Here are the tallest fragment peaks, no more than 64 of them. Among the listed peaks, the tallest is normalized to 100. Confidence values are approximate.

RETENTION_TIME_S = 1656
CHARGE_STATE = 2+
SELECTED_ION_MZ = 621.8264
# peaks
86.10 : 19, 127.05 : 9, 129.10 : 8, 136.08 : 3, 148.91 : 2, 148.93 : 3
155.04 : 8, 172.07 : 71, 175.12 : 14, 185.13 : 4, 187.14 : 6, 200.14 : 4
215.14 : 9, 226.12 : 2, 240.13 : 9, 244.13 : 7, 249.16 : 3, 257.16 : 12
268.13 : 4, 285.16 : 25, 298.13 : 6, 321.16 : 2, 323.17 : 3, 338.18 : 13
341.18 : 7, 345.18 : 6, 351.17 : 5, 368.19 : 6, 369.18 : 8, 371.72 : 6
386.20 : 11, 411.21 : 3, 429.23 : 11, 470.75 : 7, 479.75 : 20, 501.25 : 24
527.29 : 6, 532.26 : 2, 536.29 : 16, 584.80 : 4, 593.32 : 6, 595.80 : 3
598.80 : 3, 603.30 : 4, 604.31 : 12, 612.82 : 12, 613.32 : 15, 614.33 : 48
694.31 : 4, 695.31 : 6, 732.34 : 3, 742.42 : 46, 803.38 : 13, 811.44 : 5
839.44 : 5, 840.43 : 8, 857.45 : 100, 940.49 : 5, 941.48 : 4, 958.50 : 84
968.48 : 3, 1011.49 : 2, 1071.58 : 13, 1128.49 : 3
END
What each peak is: 175.12 -> y1, 338.18 -> y2, 501.25 -> y3, 614.33 -> y4, 857.45 -> y6, 429.23 -> y6(2+), 958.50 -> y7, 479.75 -> y7(2+), 1071.58 -> y8, 536.29 -> y8(2+), 593.32 -> y9(2+), 172.07 -> b2, 285.16 -> b3, 386.20 -> b4, 321.16 -> y2-17, 839.44 -> y6-18, 840.43 -> y6-17, 940.49 -> y7-18, 941.48 -> y7-17, 470.75 -> y7-18(2+), 527.29 -> y8-18(2+), 584.80 -> y9-17(2+), 155.04 -> b2-17, 268.13 -> b3-17, 368.19 -> b4-18, 369.18 -> b4-17, 257.16 -> a3, 612.82 -> parent-18(2+), 613.32 -> parent-17(2+), 187.14 -> int. LT-28, 215.14 -> int. LT, 244.13 -> int. DK, 345.18 -> int. TDK, 86.10 -> imm(L/I), 136.08 -> imm(Y)
Suggested sequence: GNLTDKLYYR
Confidence in the match: 99%
Chemical formula: C56H87N15O17
Monoisotopic mass: 1241.6404 Da
Precursor mass error: -1.8 ppm
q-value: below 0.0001
Precursor neutral mass: 1241.638 Da

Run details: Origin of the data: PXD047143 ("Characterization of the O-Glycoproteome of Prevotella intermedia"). Source species: Prevotella intermedia ATCC 25611 = DSM 20706. Recorded for this sample: strain: ATCC 25611. The protein sample was treated with trypsin for digestion. The instrument used was Orbitrap Fusion Lumos.